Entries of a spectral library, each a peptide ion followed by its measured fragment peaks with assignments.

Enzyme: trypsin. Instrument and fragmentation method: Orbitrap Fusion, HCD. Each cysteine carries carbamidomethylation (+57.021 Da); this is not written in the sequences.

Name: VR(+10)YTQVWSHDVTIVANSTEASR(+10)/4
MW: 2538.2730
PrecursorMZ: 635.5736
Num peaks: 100
120.08 41
133.09 60
136.08 27 imm(Y)
159.11 90
173.13 29
177.11 31
185.13 46 y1
186.09 25 AN internal
202.08 24 NS internal
210.03 29
272.16 61 y2
283.17 142
300.03 49
312.65 30
320.20 68
343.20 172 y3
379.28 27
454.23 46 y4-H2O
472.24 308 y4
522.24 23
531.76 35
540.27 37
542.34 38
555.28 35 y5-H2O
561.32 29
570.30 36
573.29 282 y5
575.29 30 b9-H2O++
584.30 39 b9++
586.78 36
613.81 25
624.30 55
625.29 41
627.89 25
639.39 254
641.82 370 b10++
642.31 399 y6-H2O
654.34 30
658.35 44 b5
660.31 257 y6
669.33 24
669.83 28
670.31 53
677.34 50
677.84 69 y13-H2O++
678.34 71 y13-NH3++
678.83 28
691.35 302 b11++
691.85 322 b11++ isotope
692.84 36
719.37 24
719.86 153
726.34 26
728.37 37
732.37 85
732.87 999 b12-H2O++
733.52 32
738.34 34
741.37 46
741.87 522 b12++
742.37 565 b12++ isotope
756.34 63 y7-H2O
757.34 90 y7-NH3
758.33 28
759.46 28
770.44 59
774.36 279 y7
775.91 52
776.39 58
780.40 23
784.41 88
784.92 114
789.41 286 b13-H2O++
789.91 359 b13-NH3++
792.36 28
797.91 27
798.41 219 b13++
798.91 251 b13++ isotope
809.36 28
810.37 51
827.39 69 y8-H2O
828.37 174 y8-NH3
834.45 26
845.40 222 y8
847.95 115 b14++
848.44 179 b14++ isotope
859.40 30
883.45 66 b15++
899.47 56
927.43 30 y9-NH3
940.99 24
943.50 103 b7
945.49 26
951.48 25
1030.54 72 b8
1031.53 54
1046.54 45
1071.50 59
1079.53 35
1167.60 24 b9
ID confidence: 99%

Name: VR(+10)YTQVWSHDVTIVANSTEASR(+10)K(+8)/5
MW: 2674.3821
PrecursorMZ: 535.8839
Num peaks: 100
136.08 84 imm(Y)
141.07 68
143.12 120 VA-CO internal
159.09 228 imm(W)
171.11 68 VA internal
174.09 69 NS-CO internal
185.16 77
186.09 116 AN internal
187.14 86
202.08 62 NS internal
225.10 68 SH internal
249.16 140 b2-NH3
251.65 64
253.09 101 HD internal
266.18 100 b2
275.07 100
315.68 73
325.05 75
329.68 74 b5++
340.13 153 SHD internal
343.20 62
389.71 85 y7-H2O++
398.72 201 y7++
408.27 141 y3
429.24 73 b3
446.74 109 y8-H2O++
447.23 86 y8-NH3++
455.74 346 y8++
472.24 114
473.74 62
479.31 459 y4
482.25 106 y9-H2O++
482.75 136 y9-NH3++
490.76 73
491.26 691 y9++
502.30 79 a4
512.28 175 b4-H2O
522.23 100
526.21 104 WSHD internal
530.30 217 b4
532.28 66 parent-H2O^5
540.79 447 y10++
547.32 271
549.29 64 y15+++
573.29 98
575.79 94 b9-NH3++
590.33 107 y5-H2O
607.35 74
608.35 641 y5
614.33 116
625.28 91
630.36 138 a5
633.30 168 b10-NH3++
635.32 83
640.33 84 y17+++
641.32 71
641.82 841 b10++
658.36 753 b5
660.34 98
677.36 155
682.84 83 b11-NH3++
683.34 107 b11-NH3++ isotope
691.35 366 b11++
700.41 73
708.29 115
709.40 564 y6
711.36 84
719.86 205
723.86 67
724.35 320
726.33 137
729.43 185 a6
732.37 80
732.87 999 b12-H2O++
741.88 308 b12++
757.43 346 b6
778.42 111 y7-H2O
789.40 75 b13-H2O++
789.91 92 b13-NH3++
795.43 75
796.43 567 y7
798.42 135 b13++
807.38 99
821.40 98
825.40 63
839.42 143
840.40 76
892.46 67 y8-H2O
893.44 124 y8-NH3
910.47 500 y8
920.46 63
921.46 82
938.47 127
943.50 203 b7
964.49 129
965.48 78
981.51 416 y9
1013.51 78 b8-NH3
1030.53 204 b8
1080.58 101 y10
ID confidence: 99%

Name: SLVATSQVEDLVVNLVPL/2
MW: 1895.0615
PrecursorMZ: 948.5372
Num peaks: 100
120.08 37
136.08 18
142.05 12
142.12 13
142.13 14
163.16 11
173.13 37 a2
183.15 26
199.11 21
200.14 17 QV-CO internal
201.12 56 b2
214.12 44 VN internal
218.20 12
222.09 12
227.10 38
228.13 28 QV internal
229.15 999 y2
282.18 23 b3-H2O
300.19 69 b3
316.12 12
326.17 12
327.20 38 VNL internal
328.22 25 y3
341.18 13
351.24 12
371.23 38 b4
405.38 13
426.27 28 LVVN internal
454.27 19 b5-H2O
457.16 23
472.28 36 b5
487.26 22
523.28 20
541.30 18 b6-H2O
553.30 101
563.80 16
572.30 22
612.83 16
613.88 13
621.83 27
651.35 17
652.34 19
654.39 15
669.36 26 b7-H2O
670.34 23 b7-NH3
672.32 18
684.36 19
687.37 32 b7
719.17 14
731.32 21
748.38 16
765.42 31
766.41 23
768.43 25 b8-H2O
769.43 35
771.39 24
773.36 22
783.42 24
786.43 55 b8
801.43 28
826.40 20
830.39 15
844.42 30
871.44 26
882.50 15
898.47 19
912.49 26
913.48 21
915.49 27 b9
916.50 21
925.47 31
938.48 71
939.51 27
941.48 18
943.47 57
955.48 19
959.53 20
1006.53 19
1012.50 20 b10-H2O
1024.54 18
1025.54 25
1026.57 20
1030.50 98 b10
1042.55 30
1053.52 27
1081.54 15
1097.58 26
1125.58 40 b11-H2O
1143.59 79 b11
1155.66 18
1166.61 34
1224.66 39 b12-H2O
1225.65 24 b12-NH3
1242.67 57 b12
1269.69 17
1341.76 17
1495.72 18
1568.86 25 b15
1569.86 31 b15 isotope
1594.84 15
ID confidence: 99%